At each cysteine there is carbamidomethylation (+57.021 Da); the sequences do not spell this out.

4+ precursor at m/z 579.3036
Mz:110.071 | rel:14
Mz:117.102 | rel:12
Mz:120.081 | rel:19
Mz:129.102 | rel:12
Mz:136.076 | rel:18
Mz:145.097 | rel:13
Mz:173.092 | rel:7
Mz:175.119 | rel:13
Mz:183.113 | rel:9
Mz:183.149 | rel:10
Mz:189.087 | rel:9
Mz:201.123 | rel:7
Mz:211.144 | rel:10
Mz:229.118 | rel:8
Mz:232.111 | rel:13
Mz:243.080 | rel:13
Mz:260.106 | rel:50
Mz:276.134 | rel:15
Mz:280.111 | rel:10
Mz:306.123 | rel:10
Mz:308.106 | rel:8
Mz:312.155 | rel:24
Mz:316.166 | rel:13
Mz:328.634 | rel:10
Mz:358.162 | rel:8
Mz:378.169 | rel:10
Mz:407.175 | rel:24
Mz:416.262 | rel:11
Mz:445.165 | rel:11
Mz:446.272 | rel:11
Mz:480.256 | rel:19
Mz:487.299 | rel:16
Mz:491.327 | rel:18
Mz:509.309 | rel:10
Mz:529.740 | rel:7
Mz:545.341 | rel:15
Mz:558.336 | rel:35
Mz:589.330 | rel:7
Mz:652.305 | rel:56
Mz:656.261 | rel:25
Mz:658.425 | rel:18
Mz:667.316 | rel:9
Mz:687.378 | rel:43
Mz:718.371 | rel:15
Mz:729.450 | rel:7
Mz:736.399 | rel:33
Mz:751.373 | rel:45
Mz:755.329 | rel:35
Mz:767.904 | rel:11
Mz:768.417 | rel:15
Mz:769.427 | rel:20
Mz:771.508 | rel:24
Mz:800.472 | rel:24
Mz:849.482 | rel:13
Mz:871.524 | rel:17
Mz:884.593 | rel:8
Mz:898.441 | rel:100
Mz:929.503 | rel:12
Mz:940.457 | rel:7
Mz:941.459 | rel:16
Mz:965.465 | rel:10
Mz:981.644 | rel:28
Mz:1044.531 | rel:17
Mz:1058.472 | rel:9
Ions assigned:
110.07  Imm-H
120.08  Imm-F
136.08  Imm-Y
145.10  a2
173.09  b2
175.12  y1
589.33  y4
667.32  b6
718.37  y11^2
736.40  y5
767.90  y12^2
849.48  y6
Likeliest peptide: TANKDHLVTAYNHLFETK[Propionyl]R (long shot, 35%)
Neutral mass: 2313.185 Da

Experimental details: Species in the dataset: Escherichia coli and Homo sapiens. Sample conditions: strain: A549; material: cells; treatment: no fixation; dose: 1 mM labeling reagent; time: 30 min labeling; medium: Ham's F-12K with 10% FBS. Digestion was done with trypsin. Instrument: Orbitrap Eclipse (fragmentation by HCD).